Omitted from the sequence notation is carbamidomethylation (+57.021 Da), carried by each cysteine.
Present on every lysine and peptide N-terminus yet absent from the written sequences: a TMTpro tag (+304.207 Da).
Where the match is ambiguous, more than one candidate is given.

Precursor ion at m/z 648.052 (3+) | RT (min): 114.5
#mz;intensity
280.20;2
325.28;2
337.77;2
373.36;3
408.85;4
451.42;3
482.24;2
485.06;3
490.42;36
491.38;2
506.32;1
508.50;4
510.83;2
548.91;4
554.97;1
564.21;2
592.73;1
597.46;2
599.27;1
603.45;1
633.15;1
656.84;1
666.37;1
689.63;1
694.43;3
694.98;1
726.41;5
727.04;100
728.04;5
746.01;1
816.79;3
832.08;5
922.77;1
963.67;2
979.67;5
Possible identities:
1. ANLAAAFGKPINF	very strong
Modified residues: only the fixed ones | Intensity explained: 59% | Backbone bonds with an ion: 4 of 12 | From protein: Dihydrolipoyl dehydrogenase, mitochondrial (Dld, O08749) | Location: 497-509 | Precursor neutral mass: 1941.134 Da | Cleavage: one end was not made by the enzyme | Residues whose order the peaks leave open: A1-A5, G8-I11, N12-F13
Fragment matches: 280.20: y2; 979.67: y6; 564.21: y7 2+; 373.36: b5 2+; 816.79: b6; 408.85: b6 2+; 963.67: b7; 832.08: b11 2+; 727.04: y11 2+ or b9 2+

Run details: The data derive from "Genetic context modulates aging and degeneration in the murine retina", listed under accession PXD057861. This sample is of Mus musculus origin. Recorded for this sample: material: retina; mixed conditions: nine mouse strains at 4, 12 and 18 months, both sexes, plus pooled carrier channel. The proteins had been digested by trypsin. Instrument used: Orbitrap Eclipse. Fragmentation used: CID. MS2 resolution: low (0.5 m/z tolerance).